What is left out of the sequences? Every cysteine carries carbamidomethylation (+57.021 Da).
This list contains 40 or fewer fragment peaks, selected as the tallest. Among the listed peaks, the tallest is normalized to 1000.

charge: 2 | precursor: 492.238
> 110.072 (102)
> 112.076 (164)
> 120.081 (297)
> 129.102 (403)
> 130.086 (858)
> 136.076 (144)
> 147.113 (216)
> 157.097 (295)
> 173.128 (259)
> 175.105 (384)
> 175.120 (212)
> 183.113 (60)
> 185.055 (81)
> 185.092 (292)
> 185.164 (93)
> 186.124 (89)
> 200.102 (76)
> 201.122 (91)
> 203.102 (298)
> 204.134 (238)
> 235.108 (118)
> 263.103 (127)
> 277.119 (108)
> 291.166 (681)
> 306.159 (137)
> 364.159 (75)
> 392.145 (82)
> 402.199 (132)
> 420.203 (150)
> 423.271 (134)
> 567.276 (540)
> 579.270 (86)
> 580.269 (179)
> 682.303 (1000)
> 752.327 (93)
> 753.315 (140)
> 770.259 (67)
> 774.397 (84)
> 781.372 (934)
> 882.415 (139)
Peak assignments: 147.11: y1 +K; 204.13: y2 +G; 291.17: y3 +S; 567.28: y5 +FE; 682.30: y6 +D; 781.37: y7 +V; 882.42: y8 +T; 203.10: b2 +TT; 129.10: y1-18; 130.09: y1-17; 186.12: y2-18; 402.20: y4-18; 185.09: b2-18; 175.11: a2; 173.13: internal-TV-28; 183.11: internal-TV-18; 201.12: internal-TV; 235.11: internal-DF-28; 263.10: internal-DF; 277.12: internal-FE; 392.15: internal-DFE; 120.08: Imm-F
Call: TTVDFESGK
ID confidence: very high, 99%
Modifications: none | Calculated mass: 982.4607 Da | Bond coverage: 7 of 8 | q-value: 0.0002 | Protein match: RNA-binding protein Nova-1 isoform X1 (410165, A0A7M7GAQ2) | Position in protein: 125-133 | Protein's organism: Apis mellifera | Observed mass: 982.461 Da | Order not shown by the fragments: F5-E6

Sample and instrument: The biological source of the sample is Apis mellifera. Digest: trypsin. Data acquired on Q Exactive.